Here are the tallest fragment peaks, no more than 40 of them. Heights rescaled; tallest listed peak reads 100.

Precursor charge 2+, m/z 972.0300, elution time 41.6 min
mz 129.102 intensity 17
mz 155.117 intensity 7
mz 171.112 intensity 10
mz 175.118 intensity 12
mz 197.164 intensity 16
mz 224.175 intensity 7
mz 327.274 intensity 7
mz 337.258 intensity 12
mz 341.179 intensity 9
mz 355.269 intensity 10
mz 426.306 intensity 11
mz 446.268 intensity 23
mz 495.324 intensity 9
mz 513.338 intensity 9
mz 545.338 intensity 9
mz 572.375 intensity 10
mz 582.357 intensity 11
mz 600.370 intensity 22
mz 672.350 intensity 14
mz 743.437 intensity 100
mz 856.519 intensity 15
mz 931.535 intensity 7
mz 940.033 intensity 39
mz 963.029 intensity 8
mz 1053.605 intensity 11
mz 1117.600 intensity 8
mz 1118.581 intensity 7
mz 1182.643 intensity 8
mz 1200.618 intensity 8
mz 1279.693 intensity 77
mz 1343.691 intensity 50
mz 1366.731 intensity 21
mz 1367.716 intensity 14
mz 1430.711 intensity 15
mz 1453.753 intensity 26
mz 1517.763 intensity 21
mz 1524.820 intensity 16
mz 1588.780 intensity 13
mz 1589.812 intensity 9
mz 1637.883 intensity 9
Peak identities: y1 = 175.118, b2-H2O = 224.175, a3 = 327.274, b3-H2O = 337.258, b3 = 355.269, b4 = 426.306, y4 = 446.268, b5-H2O = 495.324, b5 = 513.338, y5 = 545.338, a6 = 572.375, b6-H2O = 582.357, b6 = 600.370, y12²⁺ = 672.350, y7 = 743.437, y8 = 856.519, precursor-CH4SO²⁺ = 940.033, precursor-H2O²⁺ = 963.029, y10-CH4SO = 1053.605, y10 = 1117.600, y11-CH4SO = 1182.643, b11 = 1200.618, y12-CH4SO = 1279.693, y12 = 1343.691, y13-CH4SO = 1366.731, y13 = 1430.711, y14-CH4SO = 1453.753, y14 = 1517.763, y15 = 1588.780, y16-CH4SO = 1637.883
Likeliest peptide: KIIASSPEM[Oxidation]NLPTVSALR, 0.99
Calculated monoisotopic mass: 1942.0557 Da
Mass error: -5.3 ppm
Cleavages seen: 10 of 17
Species: Homo sapiens
Precursor neutral mass: 1942.045 Da

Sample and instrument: Derived from Homo sapiens. Dissociation method: HCD.